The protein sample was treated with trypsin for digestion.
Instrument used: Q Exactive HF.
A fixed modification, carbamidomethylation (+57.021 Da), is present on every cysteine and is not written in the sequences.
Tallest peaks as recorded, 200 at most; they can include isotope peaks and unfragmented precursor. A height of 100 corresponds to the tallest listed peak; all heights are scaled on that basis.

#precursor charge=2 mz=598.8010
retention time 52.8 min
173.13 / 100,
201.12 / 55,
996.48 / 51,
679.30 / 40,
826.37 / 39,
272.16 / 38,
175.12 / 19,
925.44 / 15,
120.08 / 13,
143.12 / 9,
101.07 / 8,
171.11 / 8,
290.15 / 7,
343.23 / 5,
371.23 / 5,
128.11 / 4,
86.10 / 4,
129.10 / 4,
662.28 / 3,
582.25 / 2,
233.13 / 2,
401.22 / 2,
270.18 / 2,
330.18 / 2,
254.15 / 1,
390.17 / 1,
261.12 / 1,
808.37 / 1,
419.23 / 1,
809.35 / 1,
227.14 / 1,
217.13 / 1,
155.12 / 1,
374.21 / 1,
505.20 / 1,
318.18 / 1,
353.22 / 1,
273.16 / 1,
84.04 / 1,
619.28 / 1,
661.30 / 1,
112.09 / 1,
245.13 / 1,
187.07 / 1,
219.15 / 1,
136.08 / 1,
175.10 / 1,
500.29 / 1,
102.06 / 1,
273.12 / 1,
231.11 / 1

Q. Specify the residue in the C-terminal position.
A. R = arginine.

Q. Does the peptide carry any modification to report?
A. No modifications to list.

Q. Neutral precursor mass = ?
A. 1195.587 Da; that is (m/z − 1.00728) times 2.

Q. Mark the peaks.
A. y1 +R (175.12); y2 +D (290.15); y4 +YE (582.25); y5 +P (679.30); y6 +F (826.37); y7 +V (925.44); y8 +A (996.48); b2 +TV (201.12); b3 +A (272.16); b4 +V (371.23); y2-NH3 (273.12); y5-H2O (661.30); y5-NH3 (662.28); y6-H2O (808.37); y6-NH3 (809.35); b3-H2O (254.15); b4-H2O (353.22); b5-H2O (500.29); a2 (173.13); a4 (343.23); VA-CO internal (143.12); VA internal (171.11); FP-CO internal (217.13); PY-CO internal (233.13); FP internal (245.13); PY internal (261.12); VAV internal (270.18); AVF internal (318.18); PYE internal (390.17); PYED internal (505.20); immonium E-H2O (84.04); immonium E (102.06); immonium R-NH3 (112.09); immonium F (120.08); immonium Y (136.08)

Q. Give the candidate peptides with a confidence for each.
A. TVAVFPYEDR
How sure: very high
Runners-up: none found